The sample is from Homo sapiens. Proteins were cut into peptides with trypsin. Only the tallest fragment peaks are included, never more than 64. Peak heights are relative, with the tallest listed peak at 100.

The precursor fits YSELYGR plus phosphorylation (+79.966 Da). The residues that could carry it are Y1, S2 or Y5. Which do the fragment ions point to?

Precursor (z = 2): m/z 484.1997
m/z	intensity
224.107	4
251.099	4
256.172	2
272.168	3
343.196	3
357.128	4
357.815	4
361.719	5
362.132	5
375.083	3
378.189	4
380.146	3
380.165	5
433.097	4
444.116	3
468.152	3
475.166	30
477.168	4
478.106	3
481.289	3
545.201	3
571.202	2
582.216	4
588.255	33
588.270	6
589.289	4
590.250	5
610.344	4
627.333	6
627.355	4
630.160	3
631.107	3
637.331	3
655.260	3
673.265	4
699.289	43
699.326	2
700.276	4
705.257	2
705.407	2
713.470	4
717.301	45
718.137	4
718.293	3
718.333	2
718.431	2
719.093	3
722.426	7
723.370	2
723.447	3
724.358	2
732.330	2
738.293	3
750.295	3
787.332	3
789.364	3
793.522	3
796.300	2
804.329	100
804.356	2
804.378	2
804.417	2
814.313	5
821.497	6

So it is Y5: YSELY(ph)GR. ion(s): y3 at 475.166, y4 at 588.255 and y5 at 717.301 | fits: Y5 | does not fit: S2. y4 at 588.255, y5 at 717.301 and y6 at 804.329 will fit Y5 but will not fit Y1.

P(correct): 0.95
Fragment annotation: b2 at 251.10; b3-H2O at 362.13; b3 at 380.15; y3 at 475.17; y4 at 588.26; y5-H2O at 699.29; y5-NH3 at 700.28; y5 at 717.30; y6 at 804.33